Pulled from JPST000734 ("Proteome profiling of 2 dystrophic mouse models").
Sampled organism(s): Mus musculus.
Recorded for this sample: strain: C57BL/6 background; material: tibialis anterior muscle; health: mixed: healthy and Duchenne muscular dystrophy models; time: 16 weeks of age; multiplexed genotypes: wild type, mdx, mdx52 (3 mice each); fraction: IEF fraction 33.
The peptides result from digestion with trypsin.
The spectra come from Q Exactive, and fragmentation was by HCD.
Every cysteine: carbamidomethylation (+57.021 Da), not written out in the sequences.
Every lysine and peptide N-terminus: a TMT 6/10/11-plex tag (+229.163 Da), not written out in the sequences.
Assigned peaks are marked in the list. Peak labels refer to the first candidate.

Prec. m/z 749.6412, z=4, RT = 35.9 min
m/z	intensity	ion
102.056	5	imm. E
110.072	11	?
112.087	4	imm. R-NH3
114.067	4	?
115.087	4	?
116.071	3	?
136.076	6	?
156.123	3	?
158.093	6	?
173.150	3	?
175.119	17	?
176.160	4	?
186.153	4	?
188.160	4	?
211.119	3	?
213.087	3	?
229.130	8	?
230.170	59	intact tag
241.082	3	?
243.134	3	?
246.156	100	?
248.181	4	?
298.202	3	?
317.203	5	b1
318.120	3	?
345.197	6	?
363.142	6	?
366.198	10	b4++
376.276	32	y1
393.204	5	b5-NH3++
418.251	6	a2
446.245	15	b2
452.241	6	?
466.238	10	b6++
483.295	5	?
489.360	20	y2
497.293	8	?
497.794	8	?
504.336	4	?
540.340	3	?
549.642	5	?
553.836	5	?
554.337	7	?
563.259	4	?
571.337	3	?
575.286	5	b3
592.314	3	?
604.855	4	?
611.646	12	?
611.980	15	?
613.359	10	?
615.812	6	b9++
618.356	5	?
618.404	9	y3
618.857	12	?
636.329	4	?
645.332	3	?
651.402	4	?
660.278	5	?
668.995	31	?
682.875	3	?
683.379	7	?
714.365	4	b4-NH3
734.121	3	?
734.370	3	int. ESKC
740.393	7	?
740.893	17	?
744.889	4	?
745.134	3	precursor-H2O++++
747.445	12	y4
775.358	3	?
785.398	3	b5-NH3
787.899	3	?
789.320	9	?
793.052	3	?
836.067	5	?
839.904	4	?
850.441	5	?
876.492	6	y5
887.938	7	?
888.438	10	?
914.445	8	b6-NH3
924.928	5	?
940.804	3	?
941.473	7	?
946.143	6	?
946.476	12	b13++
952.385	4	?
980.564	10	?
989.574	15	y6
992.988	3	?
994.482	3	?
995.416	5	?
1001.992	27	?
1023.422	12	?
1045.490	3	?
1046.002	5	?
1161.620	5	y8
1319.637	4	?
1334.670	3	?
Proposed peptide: SEERAEVAESKCGDLEEELK, probability 99%
Mods: only the fixed ones; Molecular formula: C117[13C]12H214N29[15N]3O46S; Calculated mass: 2994.5424 Da; Error: -2.2 ppm; Share of listed intensity explained: 32%; Backbone bonds with an ion: 14 of 19; Protein match: Tropomyosin beta chain (Tpm2, P58774); Position in protein: 179-198; Species: Mus musculus; Precursor neutral mass: 2994.536 Da